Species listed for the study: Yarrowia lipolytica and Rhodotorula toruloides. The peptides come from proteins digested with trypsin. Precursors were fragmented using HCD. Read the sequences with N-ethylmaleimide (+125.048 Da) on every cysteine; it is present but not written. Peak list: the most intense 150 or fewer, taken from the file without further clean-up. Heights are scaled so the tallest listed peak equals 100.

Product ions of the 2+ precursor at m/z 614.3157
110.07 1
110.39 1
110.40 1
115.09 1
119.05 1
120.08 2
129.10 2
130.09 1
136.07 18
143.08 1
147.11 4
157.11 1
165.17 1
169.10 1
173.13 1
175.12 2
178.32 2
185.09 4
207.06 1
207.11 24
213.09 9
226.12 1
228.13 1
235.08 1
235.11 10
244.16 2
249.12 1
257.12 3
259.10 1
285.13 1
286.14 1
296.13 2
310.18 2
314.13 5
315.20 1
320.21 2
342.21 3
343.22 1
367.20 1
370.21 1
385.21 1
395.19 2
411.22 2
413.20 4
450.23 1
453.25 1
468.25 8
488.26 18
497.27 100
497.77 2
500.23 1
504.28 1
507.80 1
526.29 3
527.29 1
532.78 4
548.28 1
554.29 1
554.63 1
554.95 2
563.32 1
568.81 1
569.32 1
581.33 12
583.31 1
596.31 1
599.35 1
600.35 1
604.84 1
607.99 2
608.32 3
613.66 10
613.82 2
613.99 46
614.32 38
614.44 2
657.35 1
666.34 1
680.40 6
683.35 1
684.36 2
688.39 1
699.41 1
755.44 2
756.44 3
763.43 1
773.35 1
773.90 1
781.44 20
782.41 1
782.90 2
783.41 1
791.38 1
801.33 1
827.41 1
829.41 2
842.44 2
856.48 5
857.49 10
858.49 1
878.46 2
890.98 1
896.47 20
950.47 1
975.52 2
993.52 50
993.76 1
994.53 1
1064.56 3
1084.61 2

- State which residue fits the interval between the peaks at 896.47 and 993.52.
  Delta = 97.05; match: proline (P) (residue mass 97.05).

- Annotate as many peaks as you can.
  129.10 y1-H2O | 130.09 y1-NH3 | 136.07 imm Y | 147.11 y1 | 169.10 int AP | 185.09 int PD-CO | 207.11 a2 | 213.09 int PD | 235.11 b2 | 296.13 int PDT-H2O | 310.18 y2 | 314.13 int PDT | 411.22 y3 | 413.20 int PDTV | 450.23 y4-H2O | 468.25 y4 | 488.26 y9-H2O++ | 497.27 y9++ | 497.77 y9++ isotope | 526.29 int PDTVI | 527.29 int PDTVI isotope | 532.78 y10++ | 563.32 y5-H2O | 581.33 y5 | 680.40 y6 | 763.43 y7-H2O | 781.44 y7 | 878.46 y8-H2O | 896.47 y8 | 975.52 y9-H2O | 993.52 y9 | 994.53 y9 isotope | 1064.56 y10

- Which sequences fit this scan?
  YAPDTVIGTYK 0.99
Probable co-eluting peptide: AAGGITGVGNIAPK (2+), giving 143.08 b2 | 244.16 y2 | 257.12 b4 | 315.20 y3 | 370.21 b5 | 599.35 y6 | 755.44 y8 | 856.48 y9